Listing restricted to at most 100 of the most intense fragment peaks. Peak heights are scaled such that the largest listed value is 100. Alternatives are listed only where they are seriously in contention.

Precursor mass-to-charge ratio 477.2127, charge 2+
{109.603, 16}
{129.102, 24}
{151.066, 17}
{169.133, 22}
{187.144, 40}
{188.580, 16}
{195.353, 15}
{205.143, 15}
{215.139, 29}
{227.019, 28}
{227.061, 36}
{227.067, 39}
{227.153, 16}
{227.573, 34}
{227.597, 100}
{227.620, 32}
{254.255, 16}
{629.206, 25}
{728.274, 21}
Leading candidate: KPVC[Methylthio]GVC[Methylthio]R
Probability correct: 90%
Other candidates: none
Modifications: methylthio (MMTS) blocking on C4 and methylthio (MMTS) blocking on C7
Elemental formula: C37H68N12O9S4
Taxon: Homo sapiens
Precursor neutral mass: 952.411 Da
Interpreted peaks:
629.206 y5
728.274 y6

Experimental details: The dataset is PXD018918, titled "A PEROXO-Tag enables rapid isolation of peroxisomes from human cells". The analysed material came from Homo sapiens. Sample details: strain: HEK293T; material: whole-cell lysate; extract: none (whole-cell digest); pool: Control-PEROXO and HA-PEROXO cells combined, high pH fractionated. The digesting enzyme was trypsin. The experiment used Q Exactive HF-X as its mass spectrometer.